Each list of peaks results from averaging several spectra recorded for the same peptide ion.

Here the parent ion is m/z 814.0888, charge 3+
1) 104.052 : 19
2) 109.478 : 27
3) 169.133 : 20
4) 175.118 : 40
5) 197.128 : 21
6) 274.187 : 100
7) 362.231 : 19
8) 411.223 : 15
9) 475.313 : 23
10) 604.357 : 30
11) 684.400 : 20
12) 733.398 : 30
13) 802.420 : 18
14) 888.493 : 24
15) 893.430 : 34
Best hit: [iTRAQ8plex]-GLEEC[Carbamidomethyl]MSTGVLAGFPVVDVR (90%)
Modified residues: an iTRAQ 8-plex tag on the N-terminus and carbamidomethylation on C5
Explained intensity: 90%
Residues whose order the peaks leave open: M6-A12, G13-F14, P15-D18
Annotation: y1 (175.12), y2 (274.19), y6 (684.40), y8 (888.49), b1 (362.23), b2 (475.31), b3 (604.36), b4 (733.40), b5 (893.43), int PV-CO (169.13), int PV (197.13), int PVVD (411.22), Imm-M (104.05)

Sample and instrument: The sample was prepared from Arabidopsis thaliana. The method of fragmentation was HCD.